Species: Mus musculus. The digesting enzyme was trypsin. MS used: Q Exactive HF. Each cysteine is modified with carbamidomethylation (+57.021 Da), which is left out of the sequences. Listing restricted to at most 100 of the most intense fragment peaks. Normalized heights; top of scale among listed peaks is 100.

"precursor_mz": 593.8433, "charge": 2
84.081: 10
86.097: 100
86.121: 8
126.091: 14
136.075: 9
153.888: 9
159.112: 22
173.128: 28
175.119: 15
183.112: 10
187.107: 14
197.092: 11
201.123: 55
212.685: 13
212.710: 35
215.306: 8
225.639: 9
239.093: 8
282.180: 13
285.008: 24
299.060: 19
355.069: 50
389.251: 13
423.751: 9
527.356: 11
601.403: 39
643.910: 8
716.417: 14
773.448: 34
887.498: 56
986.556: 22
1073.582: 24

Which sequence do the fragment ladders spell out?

Precursor m/z = 593.8433, charge = 2+, neutral mass = 1185.672 Da.

Reading from the C-terminal end, the y series starts at water plus a proton (19.018):
y1 175.119: +156.101 = R
y3 389.251: +214.132 = possibly L/I + T
y5 601.403: +212.152 = possibly L/I + V
y6 716.417: +115.014 = D
y7 773.448: +57.031 = G
y8 887.498: +114.050 = N
y9 986.556: +99.058 = V
y10 1073.582: +87.026 = S
Taking the last y ion from MH+ leaves 113.10 = L/I

Partial sequence: LSVNGD(212.152 Da)(214.132 Da)R. Any L could be I.

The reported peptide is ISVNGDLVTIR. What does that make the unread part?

LV weighs 212.152, for the gap of 212.152.
TI weighs 214.132, for the gap of 214.132.
Calculated mass 1185.672 Da; observed 1185.672 Da.

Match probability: 0.99
Fragment assignments:
175.119 → y1
389.251 → y3
601.403 → y5
716.417 → y6
773.448 → y7
887.498 → y8
986.556 → y9
1073.582 → y10
201.123 → b2
183.112 → b2-H2O
282.180 → b3-H2O
173.128 → a2
159.112 → int. SV-CO
187.107 → int. SV
86.097 → imm(L/I)